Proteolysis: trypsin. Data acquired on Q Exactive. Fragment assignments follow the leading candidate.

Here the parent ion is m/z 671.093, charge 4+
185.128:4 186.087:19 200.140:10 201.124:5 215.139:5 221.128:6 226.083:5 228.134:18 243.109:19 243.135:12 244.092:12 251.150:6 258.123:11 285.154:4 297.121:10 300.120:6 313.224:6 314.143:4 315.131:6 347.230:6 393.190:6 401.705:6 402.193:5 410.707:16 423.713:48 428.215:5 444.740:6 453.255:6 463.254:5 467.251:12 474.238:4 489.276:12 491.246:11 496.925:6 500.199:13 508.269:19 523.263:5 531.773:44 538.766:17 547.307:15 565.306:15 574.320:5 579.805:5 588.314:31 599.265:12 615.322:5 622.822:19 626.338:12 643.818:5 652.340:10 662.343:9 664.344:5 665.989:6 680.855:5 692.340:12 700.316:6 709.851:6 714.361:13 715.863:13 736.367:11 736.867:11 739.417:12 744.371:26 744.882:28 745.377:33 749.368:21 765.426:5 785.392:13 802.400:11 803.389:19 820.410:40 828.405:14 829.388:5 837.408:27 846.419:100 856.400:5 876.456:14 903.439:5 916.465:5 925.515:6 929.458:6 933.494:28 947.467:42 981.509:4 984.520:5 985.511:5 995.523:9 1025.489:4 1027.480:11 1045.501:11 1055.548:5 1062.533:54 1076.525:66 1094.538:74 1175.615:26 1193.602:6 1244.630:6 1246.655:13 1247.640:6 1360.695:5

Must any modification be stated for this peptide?
No, none.

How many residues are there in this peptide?
Residues: 24.

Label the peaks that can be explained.
* 185.128 = int AI
* 186.087 = int AN
* 200.140 = int QV-CO
* 201.124 = int VT
* 215.139 = int IE-CO
* 228.134 = int QV
* 243.109 = int NQ
* 243.135 = int IE
* 251.150 = int IH
* 258.123 = b2
* 300.120 = int PSD
* 314.143 = int ANQ
* 347.230 = y3
* 401.705 = b7-H2O²⁺
* 402.193 = b7-NH3²⁺
* 410.707 = b7²⁺
* 423.713 = y8²⁺
* 428.215 = int ELAN
* 467.251 = b8²⁺
* 474.238 = y9²⁺
* 500.199 = int PSDAE
* 508.269 = b4
* 523.263 = b9-NH3²⁺
* 531.773 = b9²⁺
* 538.766 = y10-H2O²⁺
* 547.307 = y5
* 579.805 = b10-NH3²⁺
* 588.314 = b10²⁺
* 599.265 = int PSDAEV
* 615.322 = b11-NH3²⁺
* 662.343 = y6
* 680.855 = b12²⁺
* 709.851 = y13-NH3²⁺
* 736.367 = b13-NH3²⁺
* 736.867 = b13-NH3²⁺ isotope
* 744.882 = b13²⁺
* 745.377 = b13²⁺ isotope
* 749.368 = y7
* 802.400 = b7-H2O
* 803.389 = b7-NH3
* 820.410 = b7
* 828.405 = y8-H2O
* 829.388 = y8-NH3
* 846.419 = y8
* 916.465 = b8-NH3
* 929.458 = y9-H2O
* 933.494 = b8
* 947.467 = y9
* 1045.501 = b9-NH3
* 1062.533 = b9
* 1076.525 = y10-H2O
* 1094.538 = y10
* 1175.615 = b10
* 1193.602 = y11
* 1246.655 = b11
* 1360.695 = b12

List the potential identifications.
* WAIHPSQIELANQVFTPSDAEVTK (prob. 99%)

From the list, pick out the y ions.
y3, y5, y6, y7, y8, y9, y10 and y11.

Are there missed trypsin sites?
None.

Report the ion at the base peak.
For m/z 846.419, the assignment is y8: the last 8 residues (PSDAEVTK), charge 1+.